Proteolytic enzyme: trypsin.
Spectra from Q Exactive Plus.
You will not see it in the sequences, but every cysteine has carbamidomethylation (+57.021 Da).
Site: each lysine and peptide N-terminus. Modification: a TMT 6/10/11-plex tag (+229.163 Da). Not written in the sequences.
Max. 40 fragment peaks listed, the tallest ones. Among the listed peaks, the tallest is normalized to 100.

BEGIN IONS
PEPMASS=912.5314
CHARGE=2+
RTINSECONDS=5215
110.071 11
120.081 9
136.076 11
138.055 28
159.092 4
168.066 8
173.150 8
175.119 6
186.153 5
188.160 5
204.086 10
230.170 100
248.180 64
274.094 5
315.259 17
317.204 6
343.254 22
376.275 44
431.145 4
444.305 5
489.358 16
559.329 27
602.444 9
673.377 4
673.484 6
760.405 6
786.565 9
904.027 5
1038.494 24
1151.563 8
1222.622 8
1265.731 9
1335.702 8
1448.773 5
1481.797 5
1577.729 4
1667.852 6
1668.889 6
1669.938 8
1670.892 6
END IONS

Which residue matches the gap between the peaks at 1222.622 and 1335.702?
Difference 113.080, in line with leucine or isoleucine (L/I) (residue mass 113.084).

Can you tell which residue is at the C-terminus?
K, lysine.

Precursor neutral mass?
With 1.00728 as the proton mass, (m/z − 1.00728) × 2 = 1823.048 Da.

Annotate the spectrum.
  136.076 imm(Y)
  230.170 cleaved tag
  315.259 a1
  343.254 b1
  376.275 y1
  444.305 b2
  489.358 y2
  559.329 b3
  602.444 y3
  673.377 b5
  673.484 y4
  760.405 b6
  786.565 y5
  904.027 p-NH3++
  1038.494 b8
  1222.622 b10
  1265.731 y10
  1335.702 b11
  1448.773 b12
  1481.797 y12

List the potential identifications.
ITDGGSYDIALIK (confidence 0.99)

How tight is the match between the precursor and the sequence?
Computed m/z 912.5296, giving +2.0 ppm error.

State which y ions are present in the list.
y1, y2, y3, y4, y5, y10 and y12.

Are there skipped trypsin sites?
No missed sites.

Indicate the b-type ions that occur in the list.
b1, b2, b3, b5, b6, b8, b10, b11 and b12.